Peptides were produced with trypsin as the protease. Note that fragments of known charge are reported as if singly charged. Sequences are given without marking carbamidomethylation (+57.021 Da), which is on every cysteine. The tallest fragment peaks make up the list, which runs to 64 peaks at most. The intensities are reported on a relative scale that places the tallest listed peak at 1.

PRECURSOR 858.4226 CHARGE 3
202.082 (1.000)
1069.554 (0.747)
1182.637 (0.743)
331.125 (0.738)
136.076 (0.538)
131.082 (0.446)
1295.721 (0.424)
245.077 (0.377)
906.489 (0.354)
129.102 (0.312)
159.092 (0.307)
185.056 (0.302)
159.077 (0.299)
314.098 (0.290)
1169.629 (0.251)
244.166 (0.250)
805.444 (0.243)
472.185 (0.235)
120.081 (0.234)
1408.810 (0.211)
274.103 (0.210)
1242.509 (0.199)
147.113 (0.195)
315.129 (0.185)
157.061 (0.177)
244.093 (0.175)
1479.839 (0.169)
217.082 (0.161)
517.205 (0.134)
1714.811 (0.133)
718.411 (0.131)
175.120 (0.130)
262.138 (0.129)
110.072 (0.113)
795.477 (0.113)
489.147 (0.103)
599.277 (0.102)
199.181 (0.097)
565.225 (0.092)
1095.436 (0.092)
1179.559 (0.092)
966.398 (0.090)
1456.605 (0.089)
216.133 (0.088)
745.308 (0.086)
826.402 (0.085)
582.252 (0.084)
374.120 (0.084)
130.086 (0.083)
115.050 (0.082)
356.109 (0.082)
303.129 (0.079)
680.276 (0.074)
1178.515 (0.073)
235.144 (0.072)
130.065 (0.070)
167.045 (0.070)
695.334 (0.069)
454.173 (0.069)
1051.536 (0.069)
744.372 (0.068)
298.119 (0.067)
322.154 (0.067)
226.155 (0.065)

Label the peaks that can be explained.
202.082 b2; 1069.554 y10; 1182.637 y11; 331.125 b3; 136.076 immonium Y; 131.082 int GT-28; 1295.721 y12; 906.489 y9; 129.102 y1-18; 159.092 immonium W; 185.056 b2-17; 159.077 int GT; 314.098 b3-17; 244.166 y2; 805.444 y8; 1408.810 y13; 147.113 y1; 315.129 int NEA; 244.093 int NE; 1479.839 y14; 517.205 b4; 718.411 y7; 216.133 int SK; 130.086 y1-17; 303.129 a3; 1051.536 y10-18; 226.155 y2-18

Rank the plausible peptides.
SNEWYGNNEALIIYTSGTTSKPK
Chance of being right: 0.99

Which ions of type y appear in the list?
y1, y2, y7, y8, y9, y10, y11, y12, y13 and y14.

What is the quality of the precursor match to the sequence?
Compared with the calculated m/z (858.4221), the error amounts to +0.6 ppm.